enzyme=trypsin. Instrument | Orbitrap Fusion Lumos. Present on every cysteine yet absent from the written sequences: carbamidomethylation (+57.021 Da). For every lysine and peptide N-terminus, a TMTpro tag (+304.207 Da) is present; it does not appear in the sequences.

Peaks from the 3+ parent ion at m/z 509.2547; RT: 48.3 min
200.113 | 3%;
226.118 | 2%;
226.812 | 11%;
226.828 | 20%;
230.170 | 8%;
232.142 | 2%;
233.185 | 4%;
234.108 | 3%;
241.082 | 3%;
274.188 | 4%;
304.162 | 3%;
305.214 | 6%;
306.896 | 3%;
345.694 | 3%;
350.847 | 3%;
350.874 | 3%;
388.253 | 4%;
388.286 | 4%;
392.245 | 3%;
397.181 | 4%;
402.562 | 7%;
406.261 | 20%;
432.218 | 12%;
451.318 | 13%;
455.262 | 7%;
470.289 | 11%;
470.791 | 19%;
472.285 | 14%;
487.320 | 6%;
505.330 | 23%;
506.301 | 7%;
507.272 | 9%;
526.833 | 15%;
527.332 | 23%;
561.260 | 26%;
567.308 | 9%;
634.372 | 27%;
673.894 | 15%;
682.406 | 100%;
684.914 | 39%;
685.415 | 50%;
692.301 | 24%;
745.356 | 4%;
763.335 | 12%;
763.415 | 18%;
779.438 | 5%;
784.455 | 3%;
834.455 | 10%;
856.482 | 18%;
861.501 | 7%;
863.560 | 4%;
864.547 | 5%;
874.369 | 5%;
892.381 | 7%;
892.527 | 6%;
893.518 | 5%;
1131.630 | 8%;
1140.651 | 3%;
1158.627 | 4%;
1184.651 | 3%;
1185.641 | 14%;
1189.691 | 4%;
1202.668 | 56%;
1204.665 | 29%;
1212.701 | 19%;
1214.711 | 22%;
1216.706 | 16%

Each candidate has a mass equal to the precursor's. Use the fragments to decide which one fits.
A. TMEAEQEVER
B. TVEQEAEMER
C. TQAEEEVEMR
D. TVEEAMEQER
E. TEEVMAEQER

(D)

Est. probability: 0.99
Explained peaks:
634.372 b3
561.260 y4
692.301 y5
505.330 b2
406.261 b1
763.415 b4
763.335 y6
432.218 y3
834.455 b5
892.381 y7
487.320 b2-H2O
305.214 intact tag
874.369 y7-H2O
304.162 y2